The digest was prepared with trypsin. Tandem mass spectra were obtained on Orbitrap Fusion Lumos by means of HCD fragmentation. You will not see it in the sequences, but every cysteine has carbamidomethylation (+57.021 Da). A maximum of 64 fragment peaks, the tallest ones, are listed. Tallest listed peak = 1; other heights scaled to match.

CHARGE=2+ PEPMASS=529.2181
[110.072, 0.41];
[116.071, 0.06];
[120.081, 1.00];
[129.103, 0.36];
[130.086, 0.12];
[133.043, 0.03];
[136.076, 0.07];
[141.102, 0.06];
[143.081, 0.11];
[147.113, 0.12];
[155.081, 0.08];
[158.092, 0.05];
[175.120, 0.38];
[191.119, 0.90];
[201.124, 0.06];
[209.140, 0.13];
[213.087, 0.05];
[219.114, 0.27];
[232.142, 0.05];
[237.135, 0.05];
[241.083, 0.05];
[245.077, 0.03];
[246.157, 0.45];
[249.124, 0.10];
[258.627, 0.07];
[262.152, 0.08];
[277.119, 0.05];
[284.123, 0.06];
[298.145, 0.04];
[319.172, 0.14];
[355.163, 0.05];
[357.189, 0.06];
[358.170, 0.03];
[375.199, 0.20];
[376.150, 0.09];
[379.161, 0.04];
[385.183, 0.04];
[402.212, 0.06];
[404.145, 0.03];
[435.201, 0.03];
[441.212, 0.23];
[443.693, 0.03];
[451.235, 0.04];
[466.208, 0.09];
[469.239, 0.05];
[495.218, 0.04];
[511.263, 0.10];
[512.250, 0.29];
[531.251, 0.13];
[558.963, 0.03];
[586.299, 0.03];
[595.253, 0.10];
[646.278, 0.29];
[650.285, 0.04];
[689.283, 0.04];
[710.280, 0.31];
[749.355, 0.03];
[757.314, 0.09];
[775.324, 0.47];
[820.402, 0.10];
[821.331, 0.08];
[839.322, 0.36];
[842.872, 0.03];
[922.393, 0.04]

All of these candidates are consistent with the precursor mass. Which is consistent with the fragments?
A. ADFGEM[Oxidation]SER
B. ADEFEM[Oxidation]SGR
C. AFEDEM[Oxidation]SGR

C, peptide AFEDEM[Oxidation]SGR. Tally of matched b and y ions: 1 for A, 5 for B and 8 for C.

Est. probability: 0.99
Peak identities:
| m/z | ion |
|---|---|
| 120.081 | imm(F) |
| 158.092 | y1-NH3 |
| 175.120 | y1 |
| 191.119 | a2 |
| 219.114 | b2 |
| 232.142 | y2 |
| 319.172 | y3 |
| 402.212 | y4-CH4SO |
| 466.208 | y4 |
| 531.251 | y5-CH4SO |
| 595.253 | y5 |
| 646.278 | y6-CH4SO |
| 710.280 | y6 |
| 775.324 | y7-CH4SO |
| 839.322 | y7 |
| 922.393 | y8-CH4SO |